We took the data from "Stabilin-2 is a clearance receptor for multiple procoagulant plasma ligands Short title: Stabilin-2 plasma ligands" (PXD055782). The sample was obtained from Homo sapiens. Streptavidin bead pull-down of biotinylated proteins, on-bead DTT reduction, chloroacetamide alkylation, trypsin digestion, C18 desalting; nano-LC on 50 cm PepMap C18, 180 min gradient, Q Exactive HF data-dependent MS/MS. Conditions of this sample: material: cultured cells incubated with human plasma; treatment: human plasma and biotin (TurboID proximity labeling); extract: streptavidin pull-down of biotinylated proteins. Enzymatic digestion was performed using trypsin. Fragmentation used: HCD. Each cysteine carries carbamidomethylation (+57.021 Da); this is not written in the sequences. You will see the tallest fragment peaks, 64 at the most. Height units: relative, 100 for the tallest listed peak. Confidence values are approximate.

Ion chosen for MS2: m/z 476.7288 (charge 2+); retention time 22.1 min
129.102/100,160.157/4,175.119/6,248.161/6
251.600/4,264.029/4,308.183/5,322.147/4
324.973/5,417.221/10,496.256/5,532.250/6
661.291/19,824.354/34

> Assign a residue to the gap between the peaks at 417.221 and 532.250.
The gap comes to 115.029. The residue that fits is aspartate (D), residue mass 115.027.

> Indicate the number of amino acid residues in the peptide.
7 residues in total.

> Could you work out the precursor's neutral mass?
Applying (m/z − 1.00728) × 2 yields 951.443 Da.

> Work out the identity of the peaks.
  175.119 y1
  417.221 y3
  532.250 y4
  661.291 y5
  824.354 y6
  322.147 y5-18(2+)

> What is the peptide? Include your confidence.
KYEDNQR
Estimated confidence: 99%

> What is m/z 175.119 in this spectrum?
m/z 175.119: y1, the last residue (R), charge 1+.

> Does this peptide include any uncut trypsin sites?
1, on the C-terminal side of K1.

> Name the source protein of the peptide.
Laminin subunit beta-1 (LAMB1, P07942), residues 1746 to 1752.

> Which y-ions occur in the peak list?
y1, y3, y4, y5 and y6.